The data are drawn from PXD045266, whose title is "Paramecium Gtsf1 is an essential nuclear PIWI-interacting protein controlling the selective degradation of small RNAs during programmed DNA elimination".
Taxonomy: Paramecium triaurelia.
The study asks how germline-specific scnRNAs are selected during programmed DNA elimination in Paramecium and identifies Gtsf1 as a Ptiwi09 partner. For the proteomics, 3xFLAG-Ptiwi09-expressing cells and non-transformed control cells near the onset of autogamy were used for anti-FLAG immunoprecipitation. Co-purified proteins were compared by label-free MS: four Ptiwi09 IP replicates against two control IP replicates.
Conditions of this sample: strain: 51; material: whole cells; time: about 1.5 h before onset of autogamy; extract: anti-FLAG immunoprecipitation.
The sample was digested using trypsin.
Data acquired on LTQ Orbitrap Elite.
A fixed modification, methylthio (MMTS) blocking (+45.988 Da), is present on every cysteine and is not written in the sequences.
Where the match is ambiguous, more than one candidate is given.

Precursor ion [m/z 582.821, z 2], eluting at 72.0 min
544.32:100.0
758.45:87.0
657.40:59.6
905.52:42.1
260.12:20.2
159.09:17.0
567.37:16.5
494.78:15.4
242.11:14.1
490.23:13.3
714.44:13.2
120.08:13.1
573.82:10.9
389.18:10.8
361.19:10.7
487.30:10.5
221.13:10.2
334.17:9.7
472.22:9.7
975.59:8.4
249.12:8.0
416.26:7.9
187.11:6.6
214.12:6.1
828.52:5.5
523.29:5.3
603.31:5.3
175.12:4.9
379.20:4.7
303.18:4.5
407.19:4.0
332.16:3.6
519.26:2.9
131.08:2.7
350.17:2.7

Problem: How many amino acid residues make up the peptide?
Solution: Residue count: 11.

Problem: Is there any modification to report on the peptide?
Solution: The answer is no.

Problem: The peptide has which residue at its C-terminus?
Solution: R (arginine).

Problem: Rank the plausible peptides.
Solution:
* TGTFTIGALQR - very high, 99%

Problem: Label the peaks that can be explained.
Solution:
  544.32 y5
  758.45 y7
  657.40 y6
  905.52 y8
  260.12 b3
  494.78 y9-H2O 2+
  242.11 b3-H2O
  490.23 b5-H2O
  120.08 imm. F
  573.82 precursor-H2O 2+
  389.18 b4-H2O
  487.30 y4
  221.13 internal TF-CO
  249.12 internal TF
  416.26 y3
  523.29 y10-H2O 2+
  603.31 b6-H2O
  379.20 a4
  303.18 y2
  407.19 b4
  332.16 internal TFT-H2O
  131.08 a2
  350.17 internal TFT

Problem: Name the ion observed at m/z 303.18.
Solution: For m/z 303.18, the assignment is y2: the last 2 residues (QR), charge 1+.

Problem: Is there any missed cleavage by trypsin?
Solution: No missed sites.

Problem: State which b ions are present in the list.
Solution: b3 and b4.

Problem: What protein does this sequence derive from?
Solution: RNA helicase (POCTA_138.1.T0180329, A0A8S1T1Y6, Paramecium octaurelia), residues 210 to 220; the same sequence is also encoded elsewhere (other genes: 3).